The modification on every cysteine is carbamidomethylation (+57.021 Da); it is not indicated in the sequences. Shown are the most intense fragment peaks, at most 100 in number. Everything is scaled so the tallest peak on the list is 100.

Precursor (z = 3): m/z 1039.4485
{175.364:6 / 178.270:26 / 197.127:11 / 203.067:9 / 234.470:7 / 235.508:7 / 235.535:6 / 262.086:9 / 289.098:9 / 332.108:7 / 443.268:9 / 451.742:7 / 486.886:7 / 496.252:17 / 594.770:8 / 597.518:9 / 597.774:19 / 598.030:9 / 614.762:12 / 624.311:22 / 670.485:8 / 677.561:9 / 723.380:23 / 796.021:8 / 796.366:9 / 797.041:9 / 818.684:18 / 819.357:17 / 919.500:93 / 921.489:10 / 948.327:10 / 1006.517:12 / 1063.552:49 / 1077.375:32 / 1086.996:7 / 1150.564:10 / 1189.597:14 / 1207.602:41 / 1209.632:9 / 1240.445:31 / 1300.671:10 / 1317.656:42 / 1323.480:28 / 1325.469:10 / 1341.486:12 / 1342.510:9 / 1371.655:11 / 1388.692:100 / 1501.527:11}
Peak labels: no ion series assigned
Possible identities: unassigned
Precursor neutral mass: 3115.324 Da

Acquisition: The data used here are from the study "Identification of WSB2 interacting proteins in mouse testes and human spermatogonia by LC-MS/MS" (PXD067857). The study's record names Homo sapiens and Mus musculus. Recorded for this sample: material: spermatogonia cell line lysate; treatment: control IgG pull-down. Digestion of the proteins employed trypsin. Source instrument: Orbitrap Fusion Lumos. Where isotope peaks gave a fragment's charge, it was converted to its singly charged m/z.